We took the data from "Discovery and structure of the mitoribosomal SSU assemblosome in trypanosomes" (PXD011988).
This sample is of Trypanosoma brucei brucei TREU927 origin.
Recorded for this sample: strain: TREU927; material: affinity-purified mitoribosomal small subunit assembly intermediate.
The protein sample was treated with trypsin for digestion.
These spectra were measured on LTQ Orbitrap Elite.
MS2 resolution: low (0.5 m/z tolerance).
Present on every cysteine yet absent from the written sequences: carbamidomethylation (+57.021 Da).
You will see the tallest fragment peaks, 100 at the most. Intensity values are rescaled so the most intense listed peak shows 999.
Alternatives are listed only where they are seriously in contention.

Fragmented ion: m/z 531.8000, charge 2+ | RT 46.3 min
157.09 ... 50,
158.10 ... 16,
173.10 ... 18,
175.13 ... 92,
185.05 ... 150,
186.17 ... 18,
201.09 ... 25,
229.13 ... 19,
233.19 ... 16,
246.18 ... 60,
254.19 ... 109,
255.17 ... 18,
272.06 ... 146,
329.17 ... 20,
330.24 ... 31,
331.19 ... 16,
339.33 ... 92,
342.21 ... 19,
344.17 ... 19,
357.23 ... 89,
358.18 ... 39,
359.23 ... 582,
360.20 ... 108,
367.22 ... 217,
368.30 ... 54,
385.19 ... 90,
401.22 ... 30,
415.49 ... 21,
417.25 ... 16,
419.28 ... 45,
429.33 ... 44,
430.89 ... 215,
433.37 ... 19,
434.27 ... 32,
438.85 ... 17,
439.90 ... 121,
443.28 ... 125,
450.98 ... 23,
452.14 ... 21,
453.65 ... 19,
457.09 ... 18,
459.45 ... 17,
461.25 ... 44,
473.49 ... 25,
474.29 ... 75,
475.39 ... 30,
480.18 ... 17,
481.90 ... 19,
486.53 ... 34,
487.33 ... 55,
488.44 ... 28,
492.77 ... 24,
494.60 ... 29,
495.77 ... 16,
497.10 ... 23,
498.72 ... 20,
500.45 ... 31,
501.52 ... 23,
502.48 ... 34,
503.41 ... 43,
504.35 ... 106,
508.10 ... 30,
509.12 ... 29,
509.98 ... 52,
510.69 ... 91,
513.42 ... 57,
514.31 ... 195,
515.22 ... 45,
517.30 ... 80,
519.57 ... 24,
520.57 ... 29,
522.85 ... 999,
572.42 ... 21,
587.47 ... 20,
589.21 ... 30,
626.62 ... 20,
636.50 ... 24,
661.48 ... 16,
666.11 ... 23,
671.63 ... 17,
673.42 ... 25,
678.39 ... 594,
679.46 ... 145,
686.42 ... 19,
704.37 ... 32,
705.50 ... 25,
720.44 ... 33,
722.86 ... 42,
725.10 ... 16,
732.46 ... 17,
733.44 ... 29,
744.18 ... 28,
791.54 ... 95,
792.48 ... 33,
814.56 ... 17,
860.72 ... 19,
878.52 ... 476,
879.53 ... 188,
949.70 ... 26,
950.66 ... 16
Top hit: IASLFGDLAR
How sure: almost certain
Elemental formula: C48H79N13O14
Calculated monoisotopic mass: 1061.5869 Da
Intensity explained: 69%
Bonds covered: 7 of 9
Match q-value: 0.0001
Protein match: Uncharacterized protein (Tb10.70.3940, Q38BP8)
Residues: 489-498
Identified fragments: 175.13 (y1); 185.05 (b2); 246.18 (y2); 254.19 (b3-H2O); 272.06 (b3); 357.23 (a4); 359.23 (y3); 360.20 (y3 13C); 367.22 (b4-H2O); 368.30 (b4-H2O 13C); 385.19 (b4); 430.89 (y8-H2O 2+); 439.90 (y8 2+); 474.29 (y4); 504.35 (a5); 514.31 (b5-H2O or y5-NH3); 522.85 (prec-H2O 2+); 678.39 (y6); 679.46 (y6 13C); 704.37 (b7); 791.54 (y7); 792.48 (y7 13C); 878.52 (y8); 879.53 (y8 13C)